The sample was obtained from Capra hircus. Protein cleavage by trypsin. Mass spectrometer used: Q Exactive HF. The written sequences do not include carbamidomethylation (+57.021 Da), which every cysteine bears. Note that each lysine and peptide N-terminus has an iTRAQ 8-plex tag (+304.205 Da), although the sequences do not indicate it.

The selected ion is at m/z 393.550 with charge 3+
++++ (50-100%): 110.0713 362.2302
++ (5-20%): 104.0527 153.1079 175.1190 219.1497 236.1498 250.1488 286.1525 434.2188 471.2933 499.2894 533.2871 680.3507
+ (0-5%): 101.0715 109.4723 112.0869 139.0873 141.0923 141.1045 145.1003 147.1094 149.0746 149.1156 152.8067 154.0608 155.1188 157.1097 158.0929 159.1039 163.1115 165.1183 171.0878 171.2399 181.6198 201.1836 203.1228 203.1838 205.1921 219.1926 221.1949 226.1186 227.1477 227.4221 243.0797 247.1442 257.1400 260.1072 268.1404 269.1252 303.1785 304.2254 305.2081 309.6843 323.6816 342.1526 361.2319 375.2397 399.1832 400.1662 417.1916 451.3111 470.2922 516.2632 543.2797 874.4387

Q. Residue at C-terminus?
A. Arginine, written R.

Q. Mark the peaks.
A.
175.1190	y1 +R
303.1785	y2 +Q
434.2188	y3 +M
533.2871	y4 +V
680.3507	y5 +F
362.2302	b1 +G
499.2894	b2 +H
250.1488	b2++
323.6816	b3++ +F
158.0929	y1-NH3
286.1525	y2-NH3
417.1916	y3-NH3
516.2632	y4-NH3
471.2933	a2
219.1497	internal-FV-CO
247.1442	internal-FV
260.1072	internal-MQ
101.0715	Imm-Q
104.0527	Imm-M
110.0713	Imm-H
112.0869	Imm-R-NH3

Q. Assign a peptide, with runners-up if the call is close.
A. GHFVMQR, secure